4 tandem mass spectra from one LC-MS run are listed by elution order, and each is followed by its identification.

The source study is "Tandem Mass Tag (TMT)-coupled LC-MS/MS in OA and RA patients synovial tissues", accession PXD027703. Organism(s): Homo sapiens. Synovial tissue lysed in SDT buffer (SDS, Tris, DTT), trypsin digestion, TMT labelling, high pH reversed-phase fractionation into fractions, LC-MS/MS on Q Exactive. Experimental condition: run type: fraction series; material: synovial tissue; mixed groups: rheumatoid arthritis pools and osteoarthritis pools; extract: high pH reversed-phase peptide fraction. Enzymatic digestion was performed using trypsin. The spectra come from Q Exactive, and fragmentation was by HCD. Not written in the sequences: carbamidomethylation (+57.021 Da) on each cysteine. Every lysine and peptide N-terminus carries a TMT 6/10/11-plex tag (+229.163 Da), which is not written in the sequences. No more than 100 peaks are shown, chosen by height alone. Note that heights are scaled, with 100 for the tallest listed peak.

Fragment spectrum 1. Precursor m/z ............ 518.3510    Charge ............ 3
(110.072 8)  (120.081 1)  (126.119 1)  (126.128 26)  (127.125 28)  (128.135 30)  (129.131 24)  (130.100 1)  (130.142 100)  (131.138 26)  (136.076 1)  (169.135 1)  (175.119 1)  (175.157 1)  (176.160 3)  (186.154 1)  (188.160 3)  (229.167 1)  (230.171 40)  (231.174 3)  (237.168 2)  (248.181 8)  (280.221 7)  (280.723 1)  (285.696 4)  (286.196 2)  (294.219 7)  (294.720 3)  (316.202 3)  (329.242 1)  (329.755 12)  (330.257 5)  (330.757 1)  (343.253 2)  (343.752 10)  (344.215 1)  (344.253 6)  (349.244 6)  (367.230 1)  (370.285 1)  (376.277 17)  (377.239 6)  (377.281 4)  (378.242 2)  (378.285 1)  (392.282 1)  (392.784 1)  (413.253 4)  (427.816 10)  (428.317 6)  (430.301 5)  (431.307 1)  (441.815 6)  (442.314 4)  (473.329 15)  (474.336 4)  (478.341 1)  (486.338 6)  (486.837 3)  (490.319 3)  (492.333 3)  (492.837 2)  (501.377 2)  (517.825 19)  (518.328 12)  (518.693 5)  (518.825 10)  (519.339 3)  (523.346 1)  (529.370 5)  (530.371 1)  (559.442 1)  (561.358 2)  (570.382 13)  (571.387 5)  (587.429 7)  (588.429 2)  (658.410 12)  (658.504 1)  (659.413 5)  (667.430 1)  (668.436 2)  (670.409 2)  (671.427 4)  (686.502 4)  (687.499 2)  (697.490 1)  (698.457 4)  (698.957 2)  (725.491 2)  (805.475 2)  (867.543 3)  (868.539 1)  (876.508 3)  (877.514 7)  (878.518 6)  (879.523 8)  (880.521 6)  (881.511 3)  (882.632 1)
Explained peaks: tag reporter 130.14; tag ion 230.17; tag reporter 128.14; tag reporter 127.13; tag reporter 126.13; tag reporter 131.14; tag reporter 129.13; y1 376.28; y2 473.33; y3 570.38; b2++ 343.75; b1++ 294.22; b1 587.43; y5-NH3++ 377.24; b4++ 441.82; b2++ isotope 344.25; y3 isotope 571.39; y3++ 285.70; b4++ isotope 442.31; y2 isotope 474.34; y4 671.43; y1 isotope 377.28; b2 686.50; tag ion isotope 231.17; b5++ 492.33; b1++ isotope 294.72; y6 867.54; b2 isotope 687.50; y3++ isotope 286.20; b1 isotope 588.43; b5++ isotope 492.84; y2++ 237.17; y1 2nd isotope 378.29; a1 559.44; b3++ 392.28; a2 658.50; tag reporter 126.12; y6 isotope 868.54; b4 882.63; b3++ isotope 392.78
Hits:
- KVPVTPPK, probability 0.99
Source protein: Isoform 12 of Titin (TTN, Q8WZ42-12) | Order not shown by the fragments: none

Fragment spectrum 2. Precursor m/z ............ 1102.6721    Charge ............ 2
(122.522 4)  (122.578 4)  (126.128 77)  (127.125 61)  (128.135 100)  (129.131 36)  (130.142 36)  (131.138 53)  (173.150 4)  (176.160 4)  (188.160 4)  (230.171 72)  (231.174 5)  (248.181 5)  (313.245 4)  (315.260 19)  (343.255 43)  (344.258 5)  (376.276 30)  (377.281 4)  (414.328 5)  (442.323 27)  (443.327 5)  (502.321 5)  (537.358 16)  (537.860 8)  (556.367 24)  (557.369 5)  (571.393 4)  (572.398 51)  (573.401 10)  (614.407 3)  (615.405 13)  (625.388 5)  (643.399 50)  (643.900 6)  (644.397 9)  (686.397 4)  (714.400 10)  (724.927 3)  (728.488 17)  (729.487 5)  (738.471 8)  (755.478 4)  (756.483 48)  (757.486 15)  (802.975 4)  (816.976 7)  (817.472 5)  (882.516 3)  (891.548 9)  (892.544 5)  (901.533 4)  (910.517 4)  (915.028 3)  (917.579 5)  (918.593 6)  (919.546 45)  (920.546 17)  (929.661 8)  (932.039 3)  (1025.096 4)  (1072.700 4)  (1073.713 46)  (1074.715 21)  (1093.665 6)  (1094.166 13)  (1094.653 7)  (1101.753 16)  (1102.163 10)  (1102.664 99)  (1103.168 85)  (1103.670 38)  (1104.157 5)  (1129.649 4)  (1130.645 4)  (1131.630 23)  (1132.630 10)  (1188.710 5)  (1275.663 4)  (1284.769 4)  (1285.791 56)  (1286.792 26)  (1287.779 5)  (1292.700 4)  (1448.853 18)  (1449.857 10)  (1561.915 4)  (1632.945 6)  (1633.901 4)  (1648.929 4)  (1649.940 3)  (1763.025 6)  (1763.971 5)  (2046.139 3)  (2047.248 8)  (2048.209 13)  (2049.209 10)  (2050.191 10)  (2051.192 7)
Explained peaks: tag reporter 128.14; parent++ 1102.66; parent++ isotope 1103.17; tag reporter 126.13; tag ion 230.17; tag reporter 127.13; y8 1285.79; tag reporter 131.14; y3 572.40; b4 643.40; b5 756.48; y6 1073.71; b6 919.55; b1 343.26; parent++ 2nd isotope 1103.67; tag reporter 130.14; tag reporter 129.13; y1 376.28; b2 442.32; y8 isotope 1286.79; b3 556.37; b8 1131.63; y6 isotope 1074.72; a1 315.26; y9 1448.85; b6 isotope 920.55; a5 728.49; b5 isotope 757.49; parent-NH3++ 1094.17; a4 615.41; b8 isotope 1132.63; internal-PDGSK 714.40; y9 isotope 1449.86; y3 isotope 573.40; a6 891.55; b4 isotope 644.40; b5-H2O 738.47; y4 929.66; b11++ 816.98; parent-H2O++ 1093.67; b11 1632.95; y12 1763.03; internal-GSK 502.32; a2 414.33; b1 isotope 344.26; b3 isotope 557.37; b2 isotope 443.33; tag ion isotope 231.17; a6 isotope 892.54; b11++ isotope 817.47; a5 isotope 729.49; b4-H2O 625.39; b6-H2O 901.53; y10 1561.92; y1 isotope 377.28; b10 1275.66; y9++ 724.93; b13++ 915.03
Hits:
- LVNSLYPDGSKPVK, probability 0.99
Source protein: Transgelin (TAGLN, Q01995) | Order not shown by the fragments: P7-D8, G9-S10, P12-V13

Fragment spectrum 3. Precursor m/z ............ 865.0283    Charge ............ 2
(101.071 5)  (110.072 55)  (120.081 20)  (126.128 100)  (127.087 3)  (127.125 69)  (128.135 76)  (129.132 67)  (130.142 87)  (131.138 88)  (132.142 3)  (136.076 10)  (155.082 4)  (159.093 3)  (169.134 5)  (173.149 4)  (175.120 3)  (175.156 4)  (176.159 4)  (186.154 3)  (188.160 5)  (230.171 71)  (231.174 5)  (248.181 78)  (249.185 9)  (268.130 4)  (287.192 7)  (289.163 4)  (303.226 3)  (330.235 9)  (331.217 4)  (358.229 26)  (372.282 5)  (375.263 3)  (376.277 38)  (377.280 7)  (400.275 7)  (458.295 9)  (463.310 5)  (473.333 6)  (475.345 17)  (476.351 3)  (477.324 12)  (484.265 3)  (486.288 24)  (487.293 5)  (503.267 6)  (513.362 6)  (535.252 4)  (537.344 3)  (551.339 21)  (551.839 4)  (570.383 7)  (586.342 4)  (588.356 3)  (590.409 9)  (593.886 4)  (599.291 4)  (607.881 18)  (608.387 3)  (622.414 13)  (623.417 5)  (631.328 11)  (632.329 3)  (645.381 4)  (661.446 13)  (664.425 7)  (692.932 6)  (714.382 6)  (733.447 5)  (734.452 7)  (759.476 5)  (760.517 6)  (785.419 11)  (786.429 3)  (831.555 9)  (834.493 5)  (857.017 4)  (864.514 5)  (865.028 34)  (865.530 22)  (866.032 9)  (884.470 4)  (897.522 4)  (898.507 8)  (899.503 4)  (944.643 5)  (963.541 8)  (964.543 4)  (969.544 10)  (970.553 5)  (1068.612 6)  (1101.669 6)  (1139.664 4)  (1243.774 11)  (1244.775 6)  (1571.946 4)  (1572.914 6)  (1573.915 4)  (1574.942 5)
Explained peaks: tag reporter 126.13; tag reporter 131.14; tag reporter 130.14; tag reporter 128.14; tag ion 230.17; tag reporter 127.13; tag reporter 129.13; y1 376.28; parent++ 865.03; b1 358.23; b2 486.29; parent++ isotope 865.53; y4 661.45; y2 477.32; y10 1243.77; b5 785.42; b7 969.54; parent++ 2nd isotope 866.03; a2 458.30; y6 831.56; a1 330.24; y3 590.41; b6 898.51; y1 isotope 377.28; y5 760.52; y10 isotope 1244.78; b8 1068.61; b4 714.38; tag ion isotope 231.17; b2 isotope 487.29; Q immonium 101.07; b7 isotope 970.55; y7 944.64; b6 isotope 899.50; b5 isotope 786.43; tag reporter isotope 132.14
Hits:
- QQPMALAVALTK, probability 0.99
Source protein: Lysosomal alpha-glucosidase (GAA, P10253) | Order not shown by the fragments: P3-M4

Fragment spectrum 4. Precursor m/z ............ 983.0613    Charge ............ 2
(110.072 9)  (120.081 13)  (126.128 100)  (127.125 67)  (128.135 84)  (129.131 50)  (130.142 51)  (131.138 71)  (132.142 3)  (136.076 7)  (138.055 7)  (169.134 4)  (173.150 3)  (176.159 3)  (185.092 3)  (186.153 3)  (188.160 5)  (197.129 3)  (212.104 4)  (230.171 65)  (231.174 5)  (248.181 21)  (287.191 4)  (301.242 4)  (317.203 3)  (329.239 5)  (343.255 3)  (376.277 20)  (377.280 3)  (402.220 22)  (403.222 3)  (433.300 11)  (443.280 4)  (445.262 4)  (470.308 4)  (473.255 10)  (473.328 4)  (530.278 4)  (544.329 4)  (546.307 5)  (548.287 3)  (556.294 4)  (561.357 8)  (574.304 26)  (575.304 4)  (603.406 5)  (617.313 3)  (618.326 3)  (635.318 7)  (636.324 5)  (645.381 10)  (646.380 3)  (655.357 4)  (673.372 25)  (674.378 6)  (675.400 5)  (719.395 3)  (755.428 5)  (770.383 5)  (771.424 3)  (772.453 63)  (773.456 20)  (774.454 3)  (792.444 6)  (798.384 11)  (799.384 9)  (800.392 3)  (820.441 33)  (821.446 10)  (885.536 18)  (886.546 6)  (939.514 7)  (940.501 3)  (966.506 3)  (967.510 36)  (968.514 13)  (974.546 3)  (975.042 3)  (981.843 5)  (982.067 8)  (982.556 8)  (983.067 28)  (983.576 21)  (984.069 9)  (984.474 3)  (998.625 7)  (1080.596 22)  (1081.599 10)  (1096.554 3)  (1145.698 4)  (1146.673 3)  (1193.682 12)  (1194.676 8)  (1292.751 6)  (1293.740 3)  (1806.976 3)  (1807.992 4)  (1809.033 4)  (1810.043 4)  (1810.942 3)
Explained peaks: tag reporter 126.13; tag reporter 128.14; tag reporter 131.14; tag reporter 127.13; tag ion 230.17; y5 772.45; tag reporter 130.14; tag reporter 129.13; b7 967.51; b6 820.44; parent++ 983.07; b4 574.30; b5 673.37; b8 1080.60; b2 402.22; parent++ isotope 983.58; y1 376.28; y5 isotope 773.46; y6 885.54; b7 isotope 968.51; F immonium 120.08; b9 1193.68; y2 433.30; b3 473.26; b8 isotope 1081.60; b6 isotope 821.45; a5 645.38; parent++ 2nd isotope 984.07; y3 561.36; b9 isotope 1194.68; y7 998.63; a7 939.51; y6 isotope 886.55; a6 792.44; b5 isotope 674.38; y9 1292.75; a4 546.31; tag ion isotope 231.17; y4 675.40; y5-NH3 755.43; y8 1145.70; b5-H2O 655.36; b4-H2O 556.29; b1 287.19; a3 445.26; b4 isotope 575.30; y3-NH3 544.33; internal-PN 212.10; y1 isotope 377.28; tag reporter isotope 132.14; b2 isotope 403.22; y5 2nd isotope 774.45; a5 isotope 646.38
Hits:
- GDATVFFILPNQGK, probability 0.90
Source protein: Kallistatin (SERPINA4, P29622) | Order not shown by the fragments: none